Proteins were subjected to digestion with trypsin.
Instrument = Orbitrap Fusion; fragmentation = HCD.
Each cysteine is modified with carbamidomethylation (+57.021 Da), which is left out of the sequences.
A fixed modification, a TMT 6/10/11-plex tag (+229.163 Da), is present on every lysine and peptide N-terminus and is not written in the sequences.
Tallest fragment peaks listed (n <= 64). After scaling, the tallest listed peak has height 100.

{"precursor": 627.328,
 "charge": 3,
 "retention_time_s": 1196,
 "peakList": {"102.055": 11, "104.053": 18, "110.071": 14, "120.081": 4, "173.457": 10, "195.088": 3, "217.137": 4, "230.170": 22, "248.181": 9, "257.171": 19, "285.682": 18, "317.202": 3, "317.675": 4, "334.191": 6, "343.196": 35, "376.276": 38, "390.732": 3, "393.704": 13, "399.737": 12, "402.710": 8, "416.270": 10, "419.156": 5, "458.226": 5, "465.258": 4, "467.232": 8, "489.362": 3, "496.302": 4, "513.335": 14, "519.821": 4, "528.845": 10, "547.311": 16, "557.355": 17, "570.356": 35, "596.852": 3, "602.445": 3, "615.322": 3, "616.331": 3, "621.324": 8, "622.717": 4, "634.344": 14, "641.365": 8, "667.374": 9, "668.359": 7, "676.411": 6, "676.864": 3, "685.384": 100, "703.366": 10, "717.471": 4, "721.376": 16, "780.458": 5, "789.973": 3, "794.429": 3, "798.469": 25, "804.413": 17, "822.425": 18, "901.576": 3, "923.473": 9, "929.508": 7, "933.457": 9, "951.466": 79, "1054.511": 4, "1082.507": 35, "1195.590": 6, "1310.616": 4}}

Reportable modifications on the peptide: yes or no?
Yes. Modification list: deamidation on N10.

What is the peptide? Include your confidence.
SVMSSTEMIN[Deamidated]GHK [almost certain, 99%]

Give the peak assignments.
y1 376.28
y2 513.34
y2^2+ 257.17
y3 570.36
y3^2+ 285.68
y4 685.38
y4^2+ 343.20
y5 798.47
y5^2+ 399.74
y6 929.51
y6^2+ 465.26
b1 317.20
b2 416.27
b3 547.31
b4 634.34
b5 721.38
b6 822.43
b7 951.47
b8 1082.51
b9 1195.59
b10 1310.62
y4-H2O 667.37
y4-NH3 668.36
b4-H2O 616.33
b5-H2O 703.37
b6-H2O 804.41
b7-H2O 933.46
a6 794.43
a7 923.47
a8 1054.51
p-H2O^3+ 621.32
int(GH) 195.09
imm. E 102.06
imm. M 104.05
imm. H 110.07
tag ion 230.17

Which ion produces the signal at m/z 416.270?
The ion observed at m/z 416.270 is b2. It represents the first 2 residues (SV), charge 1+.